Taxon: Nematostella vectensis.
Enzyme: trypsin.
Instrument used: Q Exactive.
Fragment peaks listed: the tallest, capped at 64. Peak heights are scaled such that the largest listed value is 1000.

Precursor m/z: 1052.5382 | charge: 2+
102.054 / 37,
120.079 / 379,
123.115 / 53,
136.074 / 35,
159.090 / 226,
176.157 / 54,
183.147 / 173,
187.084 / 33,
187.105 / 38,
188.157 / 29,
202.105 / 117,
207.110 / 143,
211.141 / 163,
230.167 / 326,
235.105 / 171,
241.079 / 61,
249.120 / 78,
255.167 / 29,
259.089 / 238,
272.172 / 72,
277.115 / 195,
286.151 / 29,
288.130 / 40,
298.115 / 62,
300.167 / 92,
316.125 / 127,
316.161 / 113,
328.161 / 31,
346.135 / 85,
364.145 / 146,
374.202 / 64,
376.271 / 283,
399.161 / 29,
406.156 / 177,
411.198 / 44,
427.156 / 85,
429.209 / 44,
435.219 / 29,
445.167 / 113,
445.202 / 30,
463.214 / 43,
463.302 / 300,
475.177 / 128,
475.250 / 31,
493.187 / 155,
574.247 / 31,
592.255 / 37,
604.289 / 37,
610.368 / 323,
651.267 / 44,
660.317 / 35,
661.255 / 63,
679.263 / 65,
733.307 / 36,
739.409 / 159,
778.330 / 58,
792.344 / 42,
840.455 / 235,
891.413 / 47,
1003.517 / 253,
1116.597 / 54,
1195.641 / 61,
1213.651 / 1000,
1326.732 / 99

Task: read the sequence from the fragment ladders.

The precursor ion at m/z 1052.5382 carries charge 2+, so its neutral mass is 2103.062 Da.

Stepping through the y ions from the C-terminus, beginning from water plus a proton (19.018):
y1 376.271: +357.253 = K(+229.16)
y2 463.302: +87.031 = S
y3 610.368: +147.066 = F
y4 739.409: +129.041 = E
y5 840.455: +101.046 = T
y6 1003.517: +163.062 = Y
y7 1116.597: +113.080 = L/I
y8 1213.651: +97.054 = P
y9 1326.732: +113.081 = L/I
From: last y ion; to: whole peptide (MH+); difference: 777.34 = a stretch that the mass alone does not identify

b ions: N-terminus first, starting mass one proton (1.007):
b? 187.105: +186.098 = a gap consistent with W, or S + V
b? 463.214: +276.109 = a gap consistent with E + F
b? 592.255: +129.041 = E
b? 778.330: +186.075 = W
b? 891.413: +113.083 = L/I

From these steps alone: (186.098 Da)(276.109 Da)EWLPLYTEFSK[TMT6plex]. Leu and Ile weigh the same, so both are written L.

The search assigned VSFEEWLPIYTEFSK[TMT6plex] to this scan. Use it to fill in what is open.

186.098 Da is VS, whose residues add up to 186.100.
276.109 Da is FE, whose residues add up to 276.111.
Its calculated mass is 2103.077 Da, and the precursor gives 2103.062.

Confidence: 0.99
Peak assignments: 102.054 is imm. E, 120.079 is imm. F, 136.074 is imm. Y, 159.090 is imm. W, 183.147 is int(LP-CO), 187.105 is b2, 207.110 is int(SF-CO), 211.141 is int(LP), 230.167 is whole tag, 235.105 is int(SF), 241.079 is int(EE-H2O), 249.120 is int(FE-CO), 259.089 is int(EE), 272.172 is int(WL-CO), 277.115 is int(FE), 288.130 is int(EW-CO), 298.115 is int(EW-H2O), 300.167 is int(WL), 316.125 is int(EW), 316.161 is b3-H2O, 346.135 is int(SFE-H2O), 364.145 is int(SFE), 374.202 is int(PIY), 376.271 is y1, 406.156 is int(FEE), 411.198 is int(EWL-H2O), 427.156 is int(EEW-H2O), 429.209 is int(EWL), 435.219 is a4, 445.167 is int(EEW), 445.202 is b4-H2O, 463.214 is b4, 463.302 is y2, 475.250 is int(PIYT), 493.187 is int(SFEE), 574.247 is b5-H2O, 592.255 is b5, 604.289 is int(PIYTE), 610.368 is y3, 739.409 is y4, 778.330 is b6, 840.455 is y5, 891.413 is b7, 1003.517 is y6, 1116.597 is y7, 1195.641 is y8-H2O, 1213.651 is y8, 1326.732 is y9